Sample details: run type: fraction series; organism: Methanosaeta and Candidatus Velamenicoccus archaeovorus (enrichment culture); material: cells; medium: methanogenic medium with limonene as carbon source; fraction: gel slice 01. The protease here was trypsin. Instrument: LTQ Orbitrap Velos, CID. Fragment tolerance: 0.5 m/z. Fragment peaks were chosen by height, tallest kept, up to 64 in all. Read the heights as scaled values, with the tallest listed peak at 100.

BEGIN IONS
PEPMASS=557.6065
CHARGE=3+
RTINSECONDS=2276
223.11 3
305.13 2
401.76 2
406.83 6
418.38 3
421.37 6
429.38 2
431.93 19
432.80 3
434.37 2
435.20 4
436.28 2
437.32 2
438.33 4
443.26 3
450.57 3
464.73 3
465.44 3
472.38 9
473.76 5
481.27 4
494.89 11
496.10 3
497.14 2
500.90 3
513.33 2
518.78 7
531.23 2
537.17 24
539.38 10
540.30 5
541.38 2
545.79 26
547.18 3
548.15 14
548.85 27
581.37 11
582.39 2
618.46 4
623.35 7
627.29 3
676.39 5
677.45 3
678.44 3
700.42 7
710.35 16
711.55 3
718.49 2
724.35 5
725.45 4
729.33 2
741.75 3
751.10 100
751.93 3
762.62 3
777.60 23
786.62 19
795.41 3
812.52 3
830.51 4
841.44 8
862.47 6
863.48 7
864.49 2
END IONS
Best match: VATSRDEAMEYLSAK
Estimated confidence: confident
Matched intensity: 51%; Cleavages seen: 7 of 14; Order not shown by the fragments: T3-A8, S13-K15
Peak assignments: 751.10 [y13++] | 545.79 [b10++] | 537.17 [b10-H2O++ or b10-NH3++] | 777.60 [y14-H2O++] | 786.62 [y14++] | 710.35 [y6] | 581.37 [y5] | 472.38 [b9-H2O++] | 841.44 [y7] | 830.51 [b8] | 711.55 [y6 isotope] | 418.38 [y4] | 582.39 [y5 isotope] | 305.13 [y3]